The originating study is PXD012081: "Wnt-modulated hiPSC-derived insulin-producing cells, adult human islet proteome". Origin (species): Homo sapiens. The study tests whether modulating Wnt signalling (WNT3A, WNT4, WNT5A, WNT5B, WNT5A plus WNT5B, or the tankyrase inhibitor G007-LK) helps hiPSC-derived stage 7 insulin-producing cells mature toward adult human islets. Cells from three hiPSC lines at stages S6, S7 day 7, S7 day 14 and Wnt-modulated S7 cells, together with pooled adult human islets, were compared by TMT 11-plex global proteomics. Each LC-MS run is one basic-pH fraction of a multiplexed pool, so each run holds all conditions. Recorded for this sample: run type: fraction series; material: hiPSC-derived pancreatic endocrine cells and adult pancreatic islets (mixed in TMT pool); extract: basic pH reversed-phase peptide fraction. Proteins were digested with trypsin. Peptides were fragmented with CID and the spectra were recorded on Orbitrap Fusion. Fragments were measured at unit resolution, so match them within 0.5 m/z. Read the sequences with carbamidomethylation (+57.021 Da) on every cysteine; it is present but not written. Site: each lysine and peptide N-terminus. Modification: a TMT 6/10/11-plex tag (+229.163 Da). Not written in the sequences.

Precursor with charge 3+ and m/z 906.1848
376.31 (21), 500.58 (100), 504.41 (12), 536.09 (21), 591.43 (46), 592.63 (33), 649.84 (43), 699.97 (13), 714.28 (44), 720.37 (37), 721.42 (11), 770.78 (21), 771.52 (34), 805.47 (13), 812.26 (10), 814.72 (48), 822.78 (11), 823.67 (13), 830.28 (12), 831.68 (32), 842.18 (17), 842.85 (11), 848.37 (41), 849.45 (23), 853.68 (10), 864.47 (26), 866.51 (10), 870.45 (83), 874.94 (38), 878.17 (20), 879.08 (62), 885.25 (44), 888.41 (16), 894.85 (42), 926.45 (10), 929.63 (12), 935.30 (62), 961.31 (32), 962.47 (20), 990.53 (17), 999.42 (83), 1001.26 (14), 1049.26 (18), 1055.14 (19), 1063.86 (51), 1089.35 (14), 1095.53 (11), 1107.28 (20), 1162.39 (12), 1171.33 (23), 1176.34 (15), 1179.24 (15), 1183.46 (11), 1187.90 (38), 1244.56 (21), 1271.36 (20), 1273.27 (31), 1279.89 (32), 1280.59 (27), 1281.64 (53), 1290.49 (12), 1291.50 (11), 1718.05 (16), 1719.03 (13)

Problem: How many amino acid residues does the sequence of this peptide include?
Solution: Length: 18 residues.

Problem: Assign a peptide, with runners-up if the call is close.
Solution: IAIKDALNENSQLQESQK
Reliability: 0.99

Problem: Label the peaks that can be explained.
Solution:
376.31,y1
500.58,b5(2+)
504.41,y2
536.09,b6(2+)
591.43,y3
649.84,b8(2+)
714.28,b9(2+)
720.37,y4
721.42,y4 isotope
770.78,b10(2+)
805.47,b11-H2O(2+)
814.72,b11(2+)
823.67,y12(2+)
830.28,y5-H2O
848.37,y5
849.45,y5 isotope
866.51,b4-H2O
926.45,b13-NH3(2+) or b13-H2O(2+)
935.30,b13(2+)
961.31,y6
962.47,y6 isotope
990.53,b14-NH3(2+) or b14-H2O(2+)
999.42,b14(2+) or b5
1063.86,b15(2+)
1089.35,y7
1095.53,y15(2+)
1107.28,b16(2+)
1171.33,b17(2+)
1176.34,y8
1187.90,y17(2+)
1290.49,y9
1291.50,y9 isotope
1718.05,y13
1719.03,y13 isotope

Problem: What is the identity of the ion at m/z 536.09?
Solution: m/z 536.09 is assigned as b6(2+), that is, the first 6 residues (IAIKDA), charge 2+.